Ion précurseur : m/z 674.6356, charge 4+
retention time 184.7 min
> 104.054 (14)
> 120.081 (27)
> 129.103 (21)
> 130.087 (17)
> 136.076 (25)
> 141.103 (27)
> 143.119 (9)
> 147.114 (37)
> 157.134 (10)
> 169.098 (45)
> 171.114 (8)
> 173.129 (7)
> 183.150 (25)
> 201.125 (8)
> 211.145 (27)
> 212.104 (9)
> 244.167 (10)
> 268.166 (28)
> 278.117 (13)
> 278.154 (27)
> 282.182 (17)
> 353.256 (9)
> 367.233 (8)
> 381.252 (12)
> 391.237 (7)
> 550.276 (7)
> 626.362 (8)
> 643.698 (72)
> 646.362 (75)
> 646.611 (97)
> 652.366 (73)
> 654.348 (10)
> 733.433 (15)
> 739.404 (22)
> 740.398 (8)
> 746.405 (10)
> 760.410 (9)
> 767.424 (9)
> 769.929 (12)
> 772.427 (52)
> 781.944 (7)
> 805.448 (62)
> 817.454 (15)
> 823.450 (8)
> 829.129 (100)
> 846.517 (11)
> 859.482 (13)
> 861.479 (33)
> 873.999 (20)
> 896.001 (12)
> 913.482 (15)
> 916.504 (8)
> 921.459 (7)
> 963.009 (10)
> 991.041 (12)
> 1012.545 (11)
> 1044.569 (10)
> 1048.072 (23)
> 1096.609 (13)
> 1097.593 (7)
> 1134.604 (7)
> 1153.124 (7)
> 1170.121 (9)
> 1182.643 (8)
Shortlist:
1. LPAVVTADLRLNEPRYATLPNIMK (90%)
Modifications: none; Molecular formula: C121H203N33O34S; Precursor error: +9.0 ppm; Cleavages seen: 10 of 23; From protein: Electron transfer flavoprotein subunit beta (ETFB, P38117); Protein positions: 177-200; Protein's organism: Homo sapiens; Stretches of unproven order: T6-D8, L9-E13, P14-N21
Fragment annotation:
> 104.054 (14) Imm-M
> 120.081 (27) none
> 129.103 (21) y1-H2O
> 130.087 (17) y1-NH3
> 136.076 (25) Imm-Y
> 141.103 (27) int(PA-CO)
> 143.119 (9) int(AV-CO)
> 147.114 (37) y1
> 157.134 (10) none
> 169.098 (45) int(PA)
> 171.114 (8) int(AV)
> 173.129 (7) int(VT-CO)
> 183.150 (25) a2
> 201.125 (8) int(VT)
> 211.145 (27) b2
> 212.104 (9) int(PN)
> 244.167 (10) none
> 268.166 (28) int(PAV)
> 278.117 (13) none
> 278.154 (27) y2
> 282.182 (17) b3
> 353.256 (9) a4
> 367.233 (8) int(PAVV)
> 381.252 (12) b4
> 391.237 (7) y3
> 550.276 (7) none
> 626.362 (8) none
> 643.698 (72) y16^3+
> 646.362 (75) y23^4+
> 646.611 (97) y23^4+ isotope
> 652.366 (73) y11^2+
> 654.348 (10) none
> 733.433 (15) none
> 739.404 (22) y19^3+
> 740.398 (8) none
> 746.405 (10) none
> 760.410 (9) none
> 767.424 (9) none
> 769.929 (12) none
> 772.427 (52) y20^3+
> 781.944 (7) none
> 805.448 (62) y21^3+
> 817.454 (15) none
> 823.450 (8) none
> 829.129 (100) y22^3+
> 846.517 (11) none
> 859.482 (13) none
> 861.479 (33) y23^3+
> 873.999 (20) none
> 896.001 (12) b16-H2O^2+
> 913.482 (15) none
> 916.504 (8) none
> 921.459 (7) none
> 963.009 (10) none
> 991.041 (12) none
> 1012.545 (11) none
> 1044.569 (10) none
> 1048.072 (23) none
> 1096.609 (13) none
> 1097.593 (7) none
> 1134.604 (7) none
> 1153.124 (7) none
> 1170.121 (9) none
> 1182.643 (8) none

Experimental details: The sample was obtained from Homo sapiens. Sample details: method: Q Exactive, LC-MS/MS. The protein sample was treated with trypsin for digestion. The technique used to fragment the peptides was HCD.